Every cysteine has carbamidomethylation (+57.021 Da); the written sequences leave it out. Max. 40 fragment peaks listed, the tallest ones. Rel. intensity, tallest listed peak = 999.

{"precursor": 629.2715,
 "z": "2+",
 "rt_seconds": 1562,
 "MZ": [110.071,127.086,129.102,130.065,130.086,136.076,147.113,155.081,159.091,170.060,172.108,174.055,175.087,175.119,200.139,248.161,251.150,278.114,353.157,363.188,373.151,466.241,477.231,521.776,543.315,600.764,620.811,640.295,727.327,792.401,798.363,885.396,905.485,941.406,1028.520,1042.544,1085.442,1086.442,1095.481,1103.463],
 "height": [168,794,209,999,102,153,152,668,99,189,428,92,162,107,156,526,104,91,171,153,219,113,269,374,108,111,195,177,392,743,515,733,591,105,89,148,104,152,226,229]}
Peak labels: y1 +K (147.113), y2 +T (248.161), y3 +D (363.188), y4 +N (477.231), y5 +Y (640.295), y6 +S (727.327), y7 +A (798.363), y8 +S (885.396), y9 +W[+31.9898] (1103.463), y10(2+) +P (600.764), b2 +GP (155.081), b3 +W[+31.9898] (373.151), y1-H2O (129.102), y1-NH3 (130.086), y9-NH3 (1086.442), a2 (127.086), YN internal (278.114), Y immonium (136.076), W immonium (159.091)
Peptide: GPW[+31.9898]SASYNDTK
Confidence: fairly confident
Close rivals: n/a
Modifications: dioxidation on W3 | Theoretical neutral mass: 1256.5309 Da | Error: -2.0 ppm | Explained intensity: 52% | Backbone bonds with an ion: 10 of 10 | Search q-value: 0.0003 | Residues whose order the peaks leave open: none

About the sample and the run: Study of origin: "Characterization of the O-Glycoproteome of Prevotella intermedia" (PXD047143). Derived from Prevotella intermedia ATCC 25611 = DSM 20706. Recorded for this sample: strain: ATCC 25611. The protease used was trypsin. Analysis was carried out on Orbitrap Fusion Lumos.